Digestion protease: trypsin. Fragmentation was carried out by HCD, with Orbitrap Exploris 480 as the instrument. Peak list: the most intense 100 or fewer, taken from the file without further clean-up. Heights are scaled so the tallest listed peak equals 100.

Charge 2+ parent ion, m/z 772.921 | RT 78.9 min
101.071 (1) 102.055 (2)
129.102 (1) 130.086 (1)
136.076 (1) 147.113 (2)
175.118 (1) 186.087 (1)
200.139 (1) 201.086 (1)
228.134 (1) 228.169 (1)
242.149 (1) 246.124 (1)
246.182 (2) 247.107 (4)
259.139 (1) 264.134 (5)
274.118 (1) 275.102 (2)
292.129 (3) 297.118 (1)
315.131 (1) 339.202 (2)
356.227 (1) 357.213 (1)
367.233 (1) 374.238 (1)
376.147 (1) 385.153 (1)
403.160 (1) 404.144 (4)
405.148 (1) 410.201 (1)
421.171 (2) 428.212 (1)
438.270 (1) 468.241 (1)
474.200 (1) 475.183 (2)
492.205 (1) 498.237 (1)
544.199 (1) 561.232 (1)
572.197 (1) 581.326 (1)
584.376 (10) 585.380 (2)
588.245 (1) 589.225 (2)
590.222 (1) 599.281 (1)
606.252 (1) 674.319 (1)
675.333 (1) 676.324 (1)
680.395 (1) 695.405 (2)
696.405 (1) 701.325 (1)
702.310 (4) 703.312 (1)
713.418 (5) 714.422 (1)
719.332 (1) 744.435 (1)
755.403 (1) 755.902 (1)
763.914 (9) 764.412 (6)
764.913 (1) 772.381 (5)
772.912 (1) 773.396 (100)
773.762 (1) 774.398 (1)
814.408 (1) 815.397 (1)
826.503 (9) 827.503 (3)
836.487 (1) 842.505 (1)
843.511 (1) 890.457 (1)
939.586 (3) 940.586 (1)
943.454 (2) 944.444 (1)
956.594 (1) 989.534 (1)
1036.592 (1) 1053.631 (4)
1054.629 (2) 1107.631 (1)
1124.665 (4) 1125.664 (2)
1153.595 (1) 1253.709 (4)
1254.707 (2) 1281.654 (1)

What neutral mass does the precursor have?
(m/z − 1.00728) × 2 = 1543.827 Da.

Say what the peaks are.
147.113 y1 +K; 246.182 y2 +V; 374.238 y3 +Q; 584.376 y5 +PL; 713.418 y6 +E; 357.213 y6 2+; 826.503 y7 +I; 939.586 y8 +I; 1053.631 y9 +N; 1124.665 y10 +A; 1253.709 y11 +E; 292.129 b2 +QY; 421.171 b3 +E; 492.205 b4 +A; 606.252 b5 +N; 719.332 b6 +I; 129.102 y1-H2O; 130.086 y1-NH3; 228.169 y2-H2O; 356.227 y3-H2O; 695.405 y6-H2O; 1107.631 y10-NH3; 274.118 b2-H2O; 275.102 b2-NH3; 403.160 b3-H2O; 404.144 b3-NH3; 474.200 b4-H2O; 475.183 b4-NH3; 588.245 b5-H2O; 589.225 b5-NH3; 701.325 b6-H2O; 702.310 b6-NH3; 814.408 b7-H2O; 815.397 b7-NH3; 943.454 b8-H2O; 944.444 b8-NH3; 1153.595 b10-H2O; 1281.654 b11-H2O; 101.071 a1; 264.134 a2; 763.914 p-H2O 2+; 186.087 int(AN); 200.139 int(NI-CO); 201.086 int(EA); 228.134 int(NI); 242.149 int(LQ); 297.118 int(EAN-H2O); 315.131 int(EAN); 339.202 int(PLQ); 428.212 int(EANI); 438.270 int(PLQV); 102.055 immonium E; 136.076 immonium Y; 405.148 b3-NH3 isotope; 585.380 y5 isotope; 696.405 y6-H2O isotope; 703.312 b6-NH3 isotope; 714.422 y6 isotope; 764.412 p-H2O 2+ isotope; 764.913 p-H2O 2+ 2nd isotope; 827.503 y7 isotope; 940.586 y8 isotope; 1054.629 y9 isotope; 1125.664 y10 isotope; 1254.707 y11 isotope

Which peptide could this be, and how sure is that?
QYEANIIEPLQVK
Match probability: 0.99

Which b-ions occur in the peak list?
b2, b3, b4, b5 and b6.

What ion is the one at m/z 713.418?
The peak at m/z 713.418 comes from y6, that is, the last 6 residues (EPLQVK), charge 1+.

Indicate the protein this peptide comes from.
Cell surface protein (BILFYP9_03248, A0A6N2WDJ3, Bacteroides intestinalis), residues 877 to 889; the same sequence is also encoded elsewhere (other genes: 6).

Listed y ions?
y1, y2, y3, y5, y6, y7, y8, y9, y10 and y11.